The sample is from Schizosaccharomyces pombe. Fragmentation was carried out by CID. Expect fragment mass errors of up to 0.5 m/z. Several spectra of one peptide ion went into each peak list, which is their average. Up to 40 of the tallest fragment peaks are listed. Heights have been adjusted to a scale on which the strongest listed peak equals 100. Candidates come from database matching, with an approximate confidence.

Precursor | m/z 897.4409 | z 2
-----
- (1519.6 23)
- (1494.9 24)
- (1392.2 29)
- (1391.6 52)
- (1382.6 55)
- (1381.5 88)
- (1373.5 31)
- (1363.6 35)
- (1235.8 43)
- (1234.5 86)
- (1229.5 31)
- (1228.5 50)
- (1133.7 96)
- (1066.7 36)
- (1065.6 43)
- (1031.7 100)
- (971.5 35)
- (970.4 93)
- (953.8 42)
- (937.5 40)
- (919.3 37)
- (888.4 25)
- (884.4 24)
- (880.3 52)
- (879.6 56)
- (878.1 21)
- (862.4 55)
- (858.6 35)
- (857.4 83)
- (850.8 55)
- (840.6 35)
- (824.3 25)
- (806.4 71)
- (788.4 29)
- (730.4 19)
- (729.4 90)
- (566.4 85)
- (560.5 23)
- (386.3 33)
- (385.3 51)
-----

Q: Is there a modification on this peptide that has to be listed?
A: The answer is no.

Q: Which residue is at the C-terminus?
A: That is lysine (K).

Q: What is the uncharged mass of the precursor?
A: The value is 1792.867 Da, the product of (m/z − 1.00728) and 2.

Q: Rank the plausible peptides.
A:
1. SPDIFTYIQYYQQK, probability 0.99

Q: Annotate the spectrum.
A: 1133.7 -> y(8), 970.4 -> y(7), 729.4 -> y(5), 1381.5 -> y(10), 1234.5 -> y(9), 566.4 -> y(4), 857.4 -> y(6), 806.4 -> b(7)-H2O, 1382.6 -> y(10) 13C, 1391.6 -> b(11), 1228.5 -> b(10), 1065.6 -> b(9), 937.5 -> b(8), 1066.7 -> b(9) 13C, 858.6 -> y(6) 13C, 971.5 -> y(7) 13C, 1229.5 -> b(10) 13C, 888.4 -> parent-H2O++, 824.3 -> b(7), 1494.9 -> y(11), 1519.6 -> b(12), 560.5 -> b(5), 730.4 -> y(5) 13C

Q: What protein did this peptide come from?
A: Uncharacterized protein C11D3.16c (SPAC11D3.16c, Q10095), residues 49 to 62.

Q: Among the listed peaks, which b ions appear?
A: b5, b7, b8, b9, b10, b11 and b12.

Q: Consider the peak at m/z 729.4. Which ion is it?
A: m/z 729.4 is due to y(5), that is, the last 5 residues (YYQQK), charge 1+.

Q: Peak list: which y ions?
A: y4, y5, y6, y7, y8, y9, y10 and y11.